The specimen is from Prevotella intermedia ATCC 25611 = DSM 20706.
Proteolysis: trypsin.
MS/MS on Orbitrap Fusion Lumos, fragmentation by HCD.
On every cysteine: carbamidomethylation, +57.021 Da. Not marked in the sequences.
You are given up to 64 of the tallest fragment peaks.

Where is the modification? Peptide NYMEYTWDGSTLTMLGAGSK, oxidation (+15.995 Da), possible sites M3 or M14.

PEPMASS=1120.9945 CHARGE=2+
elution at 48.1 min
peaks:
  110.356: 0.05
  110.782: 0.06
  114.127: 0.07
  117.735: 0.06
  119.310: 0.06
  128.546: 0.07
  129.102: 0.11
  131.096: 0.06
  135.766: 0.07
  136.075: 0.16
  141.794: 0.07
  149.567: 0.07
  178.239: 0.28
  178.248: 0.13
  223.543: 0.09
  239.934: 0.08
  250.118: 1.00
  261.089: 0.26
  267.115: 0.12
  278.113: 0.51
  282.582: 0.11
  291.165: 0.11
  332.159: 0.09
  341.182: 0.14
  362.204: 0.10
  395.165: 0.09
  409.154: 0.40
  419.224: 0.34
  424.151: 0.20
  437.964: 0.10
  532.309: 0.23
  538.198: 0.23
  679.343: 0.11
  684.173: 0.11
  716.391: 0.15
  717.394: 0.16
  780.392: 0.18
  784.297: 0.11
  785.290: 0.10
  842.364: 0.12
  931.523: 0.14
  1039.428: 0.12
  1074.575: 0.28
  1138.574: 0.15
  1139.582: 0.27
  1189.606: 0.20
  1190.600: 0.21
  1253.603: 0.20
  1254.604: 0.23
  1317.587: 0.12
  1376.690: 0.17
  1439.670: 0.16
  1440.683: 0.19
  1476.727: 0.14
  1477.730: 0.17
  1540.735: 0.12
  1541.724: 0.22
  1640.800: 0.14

M14 accounts for b3 at 409.154, b4 at 538.198 and y13 at 1253.603, which M3 cannot do. Modified at M14: NYMEYTWDGSTLTM[+15.9949]LGAGSK.

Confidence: 0.99
Interpreted peaks: 250.118 [a2]; 278.113 [b2]; 409.154 [b3]; 419.224 [y5]; 1074.575 [y12-CH4SO]; 261.089 [b2-NH3]; 538.198 [b4]; 532.309 [y6]; 1254.604 [y13 isotope]; 1190.600 [y13-CH4SO isotope]; 424.151 [int(YME)]; 1253.603 [y13]; 1189.606 [y13-CH4SO]; 1440.683 [y14 isotope]; 780.392 [y8]; 1477.730 [y15-CH4SO isotope]; 136.075 [imm. Y]; 1439.670 [y14]; 716.391 [y8-CH4SO]; 1138.574 [y12]; 1476.727 [y15-CH4SO]; 1540.735 [y15]; 679.343 [y7]; 784.297 [b6-H2O]; 129.102 [y1-H2O]; 291.165 [y3]; 362.204 [y4]